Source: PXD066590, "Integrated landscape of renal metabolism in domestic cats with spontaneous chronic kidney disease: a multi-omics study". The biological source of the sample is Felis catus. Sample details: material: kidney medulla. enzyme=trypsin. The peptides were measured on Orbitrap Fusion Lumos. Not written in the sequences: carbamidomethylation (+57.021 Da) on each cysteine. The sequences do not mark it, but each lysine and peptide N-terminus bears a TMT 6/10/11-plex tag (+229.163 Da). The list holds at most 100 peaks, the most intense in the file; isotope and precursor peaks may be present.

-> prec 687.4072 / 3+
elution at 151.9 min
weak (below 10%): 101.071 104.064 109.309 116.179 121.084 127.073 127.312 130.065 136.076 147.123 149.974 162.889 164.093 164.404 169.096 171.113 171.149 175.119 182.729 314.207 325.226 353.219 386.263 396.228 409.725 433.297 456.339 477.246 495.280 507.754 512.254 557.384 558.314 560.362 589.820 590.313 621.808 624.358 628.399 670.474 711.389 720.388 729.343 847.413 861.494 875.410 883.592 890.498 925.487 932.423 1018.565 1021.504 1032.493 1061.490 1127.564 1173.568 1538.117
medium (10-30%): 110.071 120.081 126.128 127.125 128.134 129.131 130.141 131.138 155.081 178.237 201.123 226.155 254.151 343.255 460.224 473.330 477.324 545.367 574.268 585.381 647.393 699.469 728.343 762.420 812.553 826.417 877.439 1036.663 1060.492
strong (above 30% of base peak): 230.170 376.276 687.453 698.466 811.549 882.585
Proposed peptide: ILELLAPGVVDSM(ox)TK
Estimated probability: 99%
Modified residues: oxidation on M13; Formula: C87[13C]8H164N18[15N]2O27S; Mass error: -0.3 ppm; Matched intensity: 50%; Bonds covered: 13 of 14; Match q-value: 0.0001; Precursor neutral mass: 2059.200 Da
Peak assignments: b4 at 698.466 | b6 at 882.585 | b5 at 811.549 | cleaved tag at 230.170 | y1 at 376.276 | b3 at 585.381 | y5-CH4SO at 762.420 | y2 at 477.324 | reporter ion at 126.128 | reporter ion at 128.134 | reporter ion at 129.131 | reporter ion at 131.138 | reporter ion at 127.125 | reporter ion at 130.141 | y4-CH4SO at 647.393 | y5 at 826.417 | b8 at 1036.663 | b1 at 343.255 | internal PGV at 254.151 | b5 iso1 at 812.553 | b4 iso1 at 699.469 | y9++ at 589.820 | b6 iso1 at 883.592 | y6 at 925.487 | b2 at 456.339 | y6-CH4SO at 861.494 | y3-CH4SO at 560.362 | y4 at 711.389 | internal PGVV at 353.219 | y3 at 624.358 | a4 at 670.474 | a3 at 557.384